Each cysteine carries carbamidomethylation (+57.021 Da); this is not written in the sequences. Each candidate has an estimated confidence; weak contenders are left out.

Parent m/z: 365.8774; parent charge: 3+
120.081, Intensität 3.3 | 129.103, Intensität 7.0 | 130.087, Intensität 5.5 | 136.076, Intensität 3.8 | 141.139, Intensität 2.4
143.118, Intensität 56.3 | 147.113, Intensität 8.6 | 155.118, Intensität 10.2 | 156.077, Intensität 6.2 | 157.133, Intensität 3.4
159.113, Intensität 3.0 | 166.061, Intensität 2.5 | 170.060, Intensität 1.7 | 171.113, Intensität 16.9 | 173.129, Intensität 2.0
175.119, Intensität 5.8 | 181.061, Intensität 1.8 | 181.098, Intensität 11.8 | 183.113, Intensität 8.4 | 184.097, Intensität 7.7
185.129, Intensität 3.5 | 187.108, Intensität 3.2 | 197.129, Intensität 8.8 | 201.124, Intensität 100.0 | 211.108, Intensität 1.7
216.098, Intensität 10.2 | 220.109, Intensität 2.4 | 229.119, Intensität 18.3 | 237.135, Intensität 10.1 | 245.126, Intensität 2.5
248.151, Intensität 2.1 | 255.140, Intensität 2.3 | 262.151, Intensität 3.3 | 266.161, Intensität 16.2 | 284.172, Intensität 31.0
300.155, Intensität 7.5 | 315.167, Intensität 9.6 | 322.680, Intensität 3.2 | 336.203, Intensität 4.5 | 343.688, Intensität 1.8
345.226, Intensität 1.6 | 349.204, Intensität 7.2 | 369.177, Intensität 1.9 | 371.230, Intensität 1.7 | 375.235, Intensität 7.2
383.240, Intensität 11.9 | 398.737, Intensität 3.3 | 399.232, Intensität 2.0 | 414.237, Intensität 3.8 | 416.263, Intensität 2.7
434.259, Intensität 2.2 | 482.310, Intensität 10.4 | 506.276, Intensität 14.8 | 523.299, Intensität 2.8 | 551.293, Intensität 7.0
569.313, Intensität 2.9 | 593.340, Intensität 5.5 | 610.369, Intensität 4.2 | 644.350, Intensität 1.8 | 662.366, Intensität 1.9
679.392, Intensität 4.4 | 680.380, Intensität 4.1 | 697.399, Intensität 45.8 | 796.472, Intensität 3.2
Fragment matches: y1-H2O at 129.103 | y1-NH3 at 130.087 | internal AV-CO at 143.118 | y1 at 147.113 | internal LA-CO at 157.133 | internal VS-CO at 159.113 | internal AV at 171.113 | internal LA at 185.129 | internal VS at 187.108 | a2 at 201.124 | b2-H2O at 211.108 | internal SQ at 216.098 | b2 at 229.119 | internal VH at 237.135 | y2-H2O at 266.161 | y2 at 284.172 | b3 at 300.155 | internal VSQ at 315.167 | internal VVH at 336.203 | y6++ at 349.204 | internal LAVS at 371.230 | y3 at 383.240 | y7++ at 398.737 | internal VSQV at 414.237 | y8++ at 434.259 | y4 at 482.310 | y5-NH3 at 593.340 | y5 at 610.369 | y6-H2O at 679.392 | y6-NH3 at 680.380 | y6 at 697.399 | y7 at 796.472
Assignment: N[+0.9840]LAVSQVVHK
Match confidence: near certain, 98%
Modifications: deamidation on N1; Elemental formula: C48H82N14O15; Precursor error: +1.8 ppm; Source protein: Alpha-1-antichymotrypsin (SERPINA3, P01011); Location: 351-360; Species: Homo sapiens; Order taken from the database: N1-L2

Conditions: Sampled organism(s): Homo sapiens. Experimental condition: material: serum; clinical group: HLA-conferred type 1 diabetes risk; time: time of delivery. Digest: trypsin. Note that the data were acquired on Q Exactive HF with HCD fragmentation.